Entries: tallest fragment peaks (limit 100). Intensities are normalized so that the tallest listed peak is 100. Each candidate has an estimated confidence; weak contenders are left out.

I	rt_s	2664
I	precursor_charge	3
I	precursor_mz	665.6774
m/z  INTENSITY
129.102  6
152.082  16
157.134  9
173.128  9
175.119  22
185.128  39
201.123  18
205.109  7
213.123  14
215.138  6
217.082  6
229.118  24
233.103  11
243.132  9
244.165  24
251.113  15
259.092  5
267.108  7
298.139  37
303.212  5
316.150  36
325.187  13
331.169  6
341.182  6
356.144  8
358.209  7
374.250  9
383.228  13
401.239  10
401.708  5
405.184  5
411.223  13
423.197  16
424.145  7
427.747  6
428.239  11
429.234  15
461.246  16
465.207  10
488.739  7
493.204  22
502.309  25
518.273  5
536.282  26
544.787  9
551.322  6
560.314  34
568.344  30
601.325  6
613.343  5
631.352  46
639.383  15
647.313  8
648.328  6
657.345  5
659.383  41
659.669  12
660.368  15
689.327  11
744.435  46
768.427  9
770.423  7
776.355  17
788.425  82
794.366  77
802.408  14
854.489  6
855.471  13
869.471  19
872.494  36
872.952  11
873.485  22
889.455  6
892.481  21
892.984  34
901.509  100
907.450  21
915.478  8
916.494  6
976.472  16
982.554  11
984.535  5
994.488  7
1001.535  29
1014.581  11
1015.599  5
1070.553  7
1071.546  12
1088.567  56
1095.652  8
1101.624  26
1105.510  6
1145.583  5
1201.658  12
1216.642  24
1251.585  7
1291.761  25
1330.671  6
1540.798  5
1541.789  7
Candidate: (+42.01)-HATALEELSEQLEQAKR
Match probability: 35%
Observed mass: 1994.010 Da
Annotation: y1 +R = 175.119; y2 +K = 303.212; y3 +A = 374.250; y4 +Q = 502.309; y5 +E = 631.352; y6 +L = 744.435; y7 +Q = 872.494; y8 +E = 1001.535; y9 +S = 1088.567; y9 2+ = 544.787; y10 +L = 1201.658; y10 2+ = 601.325; y15 2+ = 872.952; b2 +(+42.01)-HA = 251.113; b4 +TA = 423.197; b5 +L = 536.282; b7 +EE = 794.366; b8 +L = 907.450; b9 +S = 994.488; b11 +EQ = 1251.585; y5-H2O = 613.343; y7-H2O = 854.489; y7-NH3 = 855.471; y7-H2O 2+ = 427.747; y7-NH3 2+ = 428.239; y9-H2O = 1070.553; y9-NH3 = 1071.546; b2-H2O = 233.103; b4-H2O = 405.184; b5-H2O = 518.273; b6-H2O = 647.313; b7-H2O = 776.355; b9-H2O = 976.472; b9-H2O 2+ = 488.739; b10-H2O = 1105.510; a1 = 152.082; p-H2O 3+ = 659.669

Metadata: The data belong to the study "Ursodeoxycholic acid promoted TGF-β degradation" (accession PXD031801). The sample derives from Mus musculus. Enzymatic digestion was performed using trypsin. The mass spectrometer used was Orbitrap Fusion Lumos, with HCD as the fragmentation method.